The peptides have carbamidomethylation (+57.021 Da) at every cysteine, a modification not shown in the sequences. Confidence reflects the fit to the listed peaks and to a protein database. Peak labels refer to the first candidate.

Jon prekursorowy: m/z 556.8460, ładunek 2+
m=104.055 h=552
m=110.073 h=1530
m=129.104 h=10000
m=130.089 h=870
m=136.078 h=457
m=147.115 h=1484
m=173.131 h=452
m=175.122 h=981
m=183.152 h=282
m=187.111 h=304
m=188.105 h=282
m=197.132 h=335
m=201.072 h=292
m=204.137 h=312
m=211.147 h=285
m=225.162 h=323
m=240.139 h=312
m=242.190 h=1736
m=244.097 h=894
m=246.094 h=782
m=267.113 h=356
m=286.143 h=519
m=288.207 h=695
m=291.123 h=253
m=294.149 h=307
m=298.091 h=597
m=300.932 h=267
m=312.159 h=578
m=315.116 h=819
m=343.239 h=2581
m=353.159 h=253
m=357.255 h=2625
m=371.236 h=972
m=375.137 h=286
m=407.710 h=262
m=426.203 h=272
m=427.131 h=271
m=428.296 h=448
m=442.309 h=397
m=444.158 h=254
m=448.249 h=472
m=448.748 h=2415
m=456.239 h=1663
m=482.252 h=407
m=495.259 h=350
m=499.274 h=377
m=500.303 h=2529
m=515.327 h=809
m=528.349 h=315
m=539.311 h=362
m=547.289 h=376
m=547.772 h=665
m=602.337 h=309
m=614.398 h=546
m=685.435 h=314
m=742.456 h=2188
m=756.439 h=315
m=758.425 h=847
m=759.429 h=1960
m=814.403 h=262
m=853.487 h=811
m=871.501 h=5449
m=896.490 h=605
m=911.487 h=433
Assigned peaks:
147.115: y1
357.255: y3
428.296: y4
515.327: y5
614.398: y6
685.435: y7
742.456: y8
871.501: y9
500.303: y10^2+
242.190: b2
371.236: b3
756.439: b8
853.487: b9
129.104: y1-H2O
130.089: y1-NH3
225.162: b2-NH3
343.239: a3
Potential peptides:
1. LKEGAVSAPIK [high]
Calculated mass: 1111.6601 Da | Bonds covered: 10 of 10 | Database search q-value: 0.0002 | Species: Brochothrix thermosphacta | Precursor neutral mass: 1111.677 Da

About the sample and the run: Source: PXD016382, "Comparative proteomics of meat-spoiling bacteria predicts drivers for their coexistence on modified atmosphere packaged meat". Sample conditions: material: bacterial cells; medium: meat simulation medium; time: exponential growth phase. Proteolysis was carried out with trypsin. Spectra were acquired by HCD fragmentation; the instrument was Q Exactive HF-X.